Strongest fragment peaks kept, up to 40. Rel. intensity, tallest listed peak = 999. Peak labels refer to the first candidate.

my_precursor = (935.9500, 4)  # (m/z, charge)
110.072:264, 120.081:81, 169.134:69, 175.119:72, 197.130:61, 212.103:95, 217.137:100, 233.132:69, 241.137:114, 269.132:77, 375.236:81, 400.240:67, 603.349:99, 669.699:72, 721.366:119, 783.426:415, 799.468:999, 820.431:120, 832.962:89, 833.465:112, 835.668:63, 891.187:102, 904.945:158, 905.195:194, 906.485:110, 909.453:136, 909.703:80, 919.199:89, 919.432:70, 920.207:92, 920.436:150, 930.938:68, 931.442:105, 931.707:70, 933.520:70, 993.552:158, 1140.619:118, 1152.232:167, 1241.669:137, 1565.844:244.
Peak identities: 175.119 (y1 +R), 375.236 (y3 +SL), 603.349 (y5 +VE), 799.468 (y7 +PV), 400.240 (y7^2), 993.552 (y9 +GH), 1140.619 (y10 +F), 1241.669 (y11 +T), 1565.844 (y14 +PNI), 783.426 (y14^2), 832.962 (y15^2 +V), 931.442 (precursor-H2O^4), 931.707 (precursor-NH3^4), 169.134 (internal-VP-CO), 197.130 (internal-VP), 212.103 (internal-PN), 110.072 (immonium H), 120.081 (immonium F), 833.465 (y15^2 isotope)
Best candidate: (carb)-MLDSGADYLHLDVM(ox)DGHFVPNITFGHPVVESLR (0.55) / (carb)-M(ox)LDSGADYLHLDVMDGHFVPNITFGHPVVESLR (0.30)

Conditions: The sample derives from Homo sapiens. Protease for the digest: trypsin. Fragmentation method: HCD.